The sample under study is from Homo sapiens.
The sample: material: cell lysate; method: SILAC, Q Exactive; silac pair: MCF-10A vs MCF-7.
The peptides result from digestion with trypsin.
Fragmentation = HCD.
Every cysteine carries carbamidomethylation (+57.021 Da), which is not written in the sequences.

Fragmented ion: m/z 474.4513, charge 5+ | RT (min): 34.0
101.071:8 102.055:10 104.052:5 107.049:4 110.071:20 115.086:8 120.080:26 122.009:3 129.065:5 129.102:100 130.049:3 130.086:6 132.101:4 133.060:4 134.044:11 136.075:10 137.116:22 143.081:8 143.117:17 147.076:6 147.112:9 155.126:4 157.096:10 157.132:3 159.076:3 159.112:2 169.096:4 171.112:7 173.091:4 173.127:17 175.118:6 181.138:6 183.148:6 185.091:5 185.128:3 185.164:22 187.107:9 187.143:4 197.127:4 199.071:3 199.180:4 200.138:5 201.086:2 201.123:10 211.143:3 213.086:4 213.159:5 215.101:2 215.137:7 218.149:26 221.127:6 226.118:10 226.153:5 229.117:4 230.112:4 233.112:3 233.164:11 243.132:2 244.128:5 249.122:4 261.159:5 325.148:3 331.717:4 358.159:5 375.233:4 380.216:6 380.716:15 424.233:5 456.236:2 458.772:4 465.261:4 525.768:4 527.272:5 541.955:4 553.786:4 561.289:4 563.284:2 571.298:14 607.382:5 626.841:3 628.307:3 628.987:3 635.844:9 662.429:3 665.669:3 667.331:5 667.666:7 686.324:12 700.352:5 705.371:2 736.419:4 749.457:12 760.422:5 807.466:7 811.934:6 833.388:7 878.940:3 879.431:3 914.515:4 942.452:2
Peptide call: GVIVDKDFSHPQMPKKVEDAK, confident
Modifications: none; Molecular formula: C105H170N28O32S; Theoretical neutral mass: 2367.2257 Da; Error: -2.3 ppm; Matched intensity: 38%; Observed mass: 2367.220 Da; Residues the ladder does not order: G1-V2, D7-H10, P11-M13, P14-K16, V17-D19
Peak assignments:
101.071 imm. Q
102.055 imm. E
104.052 imm. M
110.071 imm. H
120.080 imm. F
129.102 a_2+
130.086 y_1-NH3+
147.112 y_1+
157.096 b_2+
200.138 y_2-H2O+
201.123 y_2-NH3+
218.149 y_2+
424.233 y_11+++
561.289 y_5+
626.841 y_11-H2O++
628.987 y_16+++
635.844 y_11++
667.331 y_17+++
667.666 y_17+++ isotope
700.352 y_18+++
878.940 y_15++
914.515 y_8+